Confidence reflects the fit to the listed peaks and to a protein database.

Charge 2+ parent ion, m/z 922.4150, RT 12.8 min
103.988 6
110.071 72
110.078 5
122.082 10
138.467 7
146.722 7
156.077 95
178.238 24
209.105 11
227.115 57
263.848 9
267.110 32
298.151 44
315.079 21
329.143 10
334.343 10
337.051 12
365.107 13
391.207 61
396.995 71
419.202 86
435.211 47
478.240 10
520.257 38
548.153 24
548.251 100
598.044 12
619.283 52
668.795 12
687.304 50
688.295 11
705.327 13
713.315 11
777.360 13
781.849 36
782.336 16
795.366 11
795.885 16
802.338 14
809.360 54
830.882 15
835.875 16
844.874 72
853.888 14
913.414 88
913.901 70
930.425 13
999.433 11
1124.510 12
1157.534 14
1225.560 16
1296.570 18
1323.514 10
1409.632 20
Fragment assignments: y1 +H = 156.077, y2 +A = 227.115, y3 +A = 298.151, y4 +H = 435.211, y6 +HD = 687.304, y7 +D = 802.338, y8 +K = 930.425, y10 +GH = 1124.510, y11 +T = 1225.560, y12 +A = 1296.570, y13++ +E = 713.315, y14++ +H = 781.849, b4 = 419.202, b5 +E = 548.251, b6 +A = 619.283, b8 +TG = 777.360, b11 +HKD = 1157.534, b13 +HD = 1409.632, b13++ = 705.327, b15++ +HA = 809.360, b16++ +A = 844.874, y2-H2O = 209.105, b16-H2O++ = 835.875, a4 = 391.207, a5 = 520.257, precursor-H2O++ = 913.414, precursor-NH3++ = 913.901, int(HE) = 267.110, imm(H) = 110.071
Best hit: [Gln->pyro-Glu]-QAVHEATGHKDHDHAAH
Probability correct: 99%
Competing matches: nothing close
Molecular formula: C77H110N28O26
Monoisotopic mass: 1842.8146 Da
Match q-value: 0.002
Neutral mass: 1842.815 Da

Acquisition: The biological source of the sample is Diaphorina citri. The study develops methods to extract endogenous peptides from the Asian citrus psyllid, the insect vector of the bacteria causing Huanglongbing, and describes its native peptidome with a focus on candidate neuropeptides. Phenol, chloroform/methanol and TCA/acetone extraction methods were compared. Note that the peptides were measured with no protease digestion. Measured on Orbitrap Fusion Lumos.